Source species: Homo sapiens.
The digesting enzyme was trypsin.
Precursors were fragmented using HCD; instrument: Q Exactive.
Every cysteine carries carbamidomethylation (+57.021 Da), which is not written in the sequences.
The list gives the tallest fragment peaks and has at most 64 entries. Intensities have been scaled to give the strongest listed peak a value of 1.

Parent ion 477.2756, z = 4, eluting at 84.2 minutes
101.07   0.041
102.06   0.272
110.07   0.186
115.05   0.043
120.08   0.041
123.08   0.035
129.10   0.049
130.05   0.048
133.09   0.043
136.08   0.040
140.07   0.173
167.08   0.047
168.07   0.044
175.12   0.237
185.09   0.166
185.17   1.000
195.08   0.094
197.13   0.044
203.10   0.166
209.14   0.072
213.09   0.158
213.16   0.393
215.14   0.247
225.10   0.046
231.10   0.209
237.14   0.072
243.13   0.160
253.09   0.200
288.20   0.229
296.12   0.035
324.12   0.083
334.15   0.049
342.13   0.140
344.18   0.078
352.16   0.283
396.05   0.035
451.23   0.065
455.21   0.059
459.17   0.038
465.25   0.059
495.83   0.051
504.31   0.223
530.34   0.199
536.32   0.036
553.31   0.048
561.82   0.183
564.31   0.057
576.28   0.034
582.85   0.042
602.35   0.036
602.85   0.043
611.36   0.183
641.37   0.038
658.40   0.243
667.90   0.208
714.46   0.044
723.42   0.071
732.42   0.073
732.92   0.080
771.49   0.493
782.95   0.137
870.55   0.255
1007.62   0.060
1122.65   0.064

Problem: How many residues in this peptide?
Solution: Residue count: 15.

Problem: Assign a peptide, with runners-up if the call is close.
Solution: VLETELVDHVLQK[+114.0429]LR
Probability: 99%

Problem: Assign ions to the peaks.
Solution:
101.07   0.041 imm. Q
102.06   0.272 imm. E
110.07   0.186 imm. H
115.05   0.043 none
120.08   0.041 none
123.08   0.035 none
129.10   0.049 none
130.05   0.048 none
133.09   0.043 none
136.08   0.040 none
140.07   0.173 none
167.08   0.047 none
168.07   0.044 none
175.12   0.237 y1
185.09   0.166 none
185.17   1.000 a2
195.08   0.094 none
197.13   0.044 none
203.10   0.166 ET-CO internal
209.14   0.072 HV-CO internal
213.09   0.158 ET-H2O internal
213.16   0.393 b2
215.14   0.247 LE-CO internal
225.10   0.046 DH-CO internal
231.10   0.209 ET internal
237.14   0.072 HV internal
243.13   0.160 LE internal
253.09   0.200 DH internal
288.20   0.229 y2
296.12   0.035 none
324.12   0.083 none
334.15   0.049 none
342.13   0.140 none
344.18   0.078 LET internal
352.16   0.283 VDH internal
396.05   0.035 none
451.23   0.065 VDHV internal
455.21   0.059 none
459.17   0.038 none
465.25   0.059 LVDH internal
495.83   0.051 none
504.31   0.223 y7^2
530.34   0.199 y3
536.32   0.036 none
553.31   0.048 y8-NH3^2
561.82   0.183 y8^2
564.31   0.057 none
576.28   0.034 none
582.85   0.042 none
602.35   0.036 y9-H2O^2
602.85   0.043 y9-NH3^2
611.36   0.183 y9^2
641.37   0.038 y4-NH3
658.40   0.243 y4
667.90   0.208 y10^2
714.46   0.044 none
723.42   0.071 y11-H2O^2
732.42   0.073 y11^2
732.92   0.080 y11^2 13C
771.49   0.493 y5
782.95   0.137 y12^2
870.55   0.255 y6
1007.62   0.060 y7
1122.65   0.064 y8

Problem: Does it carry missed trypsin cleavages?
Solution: There are none.